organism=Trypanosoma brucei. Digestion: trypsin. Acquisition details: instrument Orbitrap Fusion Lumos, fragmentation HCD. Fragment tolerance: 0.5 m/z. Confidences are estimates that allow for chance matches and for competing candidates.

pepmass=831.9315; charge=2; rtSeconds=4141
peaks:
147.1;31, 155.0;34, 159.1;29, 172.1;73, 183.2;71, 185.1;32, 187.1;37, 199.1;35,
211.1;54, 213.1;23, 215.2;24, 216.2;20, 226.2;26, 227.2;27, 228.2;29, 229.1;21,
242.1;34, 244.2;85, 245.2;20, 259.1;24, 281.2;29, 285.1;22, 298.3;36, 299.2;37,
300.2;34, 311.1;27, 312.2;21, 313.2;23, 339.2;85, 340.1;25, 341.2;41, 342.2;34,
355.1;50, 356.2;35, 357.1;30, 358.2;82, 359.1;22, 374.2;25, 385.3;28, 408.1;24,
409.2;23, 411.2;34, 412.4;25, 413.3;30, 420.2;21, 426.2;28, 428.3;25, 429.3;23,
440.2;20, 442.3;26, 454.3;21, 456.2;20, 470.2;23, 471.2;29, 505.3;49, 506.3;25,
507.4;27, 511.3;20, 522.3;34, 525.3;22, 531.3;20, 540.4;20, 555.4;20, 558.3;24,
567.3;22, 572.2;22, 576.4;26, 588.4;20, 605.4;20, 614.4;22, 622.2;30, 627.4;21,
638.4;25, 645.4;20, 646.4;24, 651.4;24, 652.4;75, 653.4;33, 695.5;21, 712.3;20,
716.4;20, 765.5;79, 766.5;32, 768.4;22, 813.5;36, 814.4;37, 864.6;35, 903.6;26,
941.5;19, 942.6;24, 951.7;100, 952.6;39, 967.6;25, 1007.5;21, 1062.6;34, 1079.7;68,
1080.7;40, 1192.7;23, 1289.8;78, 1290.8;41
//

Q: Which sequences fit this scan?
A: GNSDPLQSVLFFNPK
Chance of being right: 99%

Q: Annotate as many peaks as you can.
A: 147.1 [y(1)] | 172.1 [b(2)] | 226.2 [y(2)-H2O] | 227.2 [y(2)-NH3] | 242.1 [b(3)-NH3] | 244.2 [y(2)] | 259.1 [b(3)] | 358.2 [y(3)] | 359.1 [y(3) isotope] | 374.2 [b(4)] | 454.3 [b(5)-NH3] | 471.2 [b(5)] | 505.3 [y(4)] | 540.4 [y(9)++] | 567.3 [b(6)-NH3] | 645.4 [y(11)++] | 652.4 [y(5)] | 653.4 [y(5) isotope] | 712.3 [b(7)] | 765.5 [y(6)] | 766.5 [y(6) isotope] | 864.6 [y(7)] | 951.7 [y(8)] | 952.6 [y(8) isotope] | 1079.7 [y(9)] | 1080.7 [y(9) isotope] | 1192.7 [y(10)] | 1289.8 [y(11)] | 1290.8 [y(11) isotope]

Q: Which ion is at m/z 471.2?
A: m/z 471.2 is b(5): the first 5 residues (GNSDP), charge 1+.

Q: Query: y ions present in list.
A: y1, y2, y3, y4, y5, y6, y7, y8, y9, y10 and y11.